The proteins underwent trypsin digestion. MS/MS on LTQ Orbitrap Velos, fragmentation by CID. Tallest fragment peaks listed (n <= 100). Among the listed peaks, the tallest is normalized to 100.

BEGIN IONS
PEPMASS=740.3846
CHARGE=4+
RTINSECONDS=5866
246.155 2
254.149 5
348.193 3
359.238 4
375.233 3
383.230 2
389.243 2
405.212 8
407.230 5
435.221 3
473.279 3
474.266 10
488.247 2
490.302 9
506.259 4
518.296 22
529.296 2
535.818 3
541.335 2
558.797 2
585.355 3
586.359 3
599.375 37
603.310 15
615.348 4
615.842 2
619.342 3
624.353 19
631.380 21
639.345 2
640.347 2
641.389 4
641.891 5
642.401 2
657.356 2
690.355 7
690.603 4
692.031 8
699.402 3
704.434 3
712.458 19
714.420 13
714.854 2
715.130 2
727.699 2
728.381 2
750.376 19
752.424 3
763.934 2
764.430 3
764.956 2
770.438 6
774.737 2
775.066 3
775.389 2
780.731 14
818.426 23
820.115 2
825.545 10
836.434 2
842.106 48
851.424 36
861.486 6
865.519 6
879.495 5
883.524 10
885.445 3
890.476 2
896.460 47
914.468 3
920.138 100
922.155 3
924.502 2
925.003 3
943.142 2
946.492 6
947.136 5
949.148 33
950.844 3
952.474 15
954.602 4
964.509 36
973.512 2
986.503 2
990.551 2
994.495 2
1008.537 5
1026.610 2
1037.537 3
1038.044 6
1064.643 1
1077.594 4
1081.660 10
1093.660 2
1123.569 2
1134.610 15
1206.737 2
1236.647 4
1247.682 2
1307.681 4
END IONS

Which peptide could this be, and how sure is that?
LSAYALEHPEASYEDLVTLIRPDLSR (0.99)

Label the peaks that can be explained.
y(3)+ 375.233
y(9)++ 535.818
y(10)++ 585.355
y(11)++ 641.891
y(12)++ 699.402
y(13)++ 763.934
y(16)++ 924.502
y(18)++ 1037.537
y(18)+++ 692.031
y(20)+++ 780.731
y(21)+++ 818.426
y(22)+++ 842.106
y(23)+++ 896.460
y(24)+++ 920.138
y(24)++++ 690.355
y(25)+++ 949.148
b(4)+ 435.221
b(5)+ 506.259
b(6)+ 619.342
b(8)+ 885.445
b(3)-H2O+ 254.149
b(5)-H2O+ 488.247
a(4)+ 407.230
internal YAL 348.193
y(24)++++ isotope 690.603
y(13)++ isotope 764.430
y(16)++ isotope 925.003
y(18)++ isotope 1038.044